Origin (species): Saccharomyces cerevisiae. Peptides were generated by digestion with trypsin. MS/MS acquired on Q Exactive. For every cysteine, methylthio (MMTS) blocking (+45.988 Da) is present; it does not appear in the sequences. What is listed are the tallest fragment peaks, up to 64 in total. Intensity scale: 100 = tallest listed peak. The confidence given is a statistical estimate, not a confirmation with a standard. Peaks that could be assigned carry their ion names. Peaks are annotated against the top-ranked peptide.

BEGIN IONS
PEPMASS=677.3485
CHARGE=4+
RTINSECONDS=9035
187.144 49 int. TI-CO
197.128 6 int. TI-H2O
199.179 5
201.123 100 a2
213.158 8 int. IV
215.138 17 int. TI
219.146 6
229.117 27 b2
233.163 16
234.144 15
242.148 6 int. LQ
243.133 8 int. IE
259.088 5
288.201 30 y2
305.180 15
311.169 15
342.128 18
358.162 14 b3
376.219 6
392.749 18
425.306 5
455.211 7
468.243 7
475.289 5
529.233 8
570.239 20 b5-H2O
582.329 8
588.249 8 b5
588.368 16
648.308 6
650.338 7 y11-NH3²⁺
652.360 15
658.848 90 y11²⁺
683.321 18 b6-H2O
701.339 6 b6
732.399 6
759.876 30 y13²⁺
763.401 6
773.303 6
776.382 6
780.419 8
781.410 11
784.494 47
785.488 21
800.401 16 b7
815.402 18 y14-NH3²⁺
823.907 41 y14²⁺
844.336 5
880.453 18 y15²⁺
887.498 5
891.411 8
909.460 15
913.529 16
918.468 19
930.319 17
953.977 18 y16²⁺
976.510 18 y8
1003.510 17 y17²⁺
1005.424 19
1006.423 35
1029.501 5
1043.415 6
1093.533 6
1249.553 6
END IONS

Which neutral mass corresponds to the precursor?
M = (m/z − 1.00728) × 4 = 2705.365 Da.

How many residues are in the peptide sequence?
Length: 23 residues.

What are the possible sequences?
DIEETIVFLQSDPSRPAYVEEIR [secure]

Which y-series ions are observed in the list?
y2, y8, y11, y13, y14, y15, y16 and y17.

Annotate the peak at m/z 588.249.
m/z 588.249 is assigned as b5, that is, the first 5 residues (DIEET), charge 1+.

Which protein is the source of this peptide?
Pentafunctional AROM polypeptide (ARO1, P08566), residues 998 to 1020.

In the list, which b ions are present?
b2, b3, b5, b6 and b7.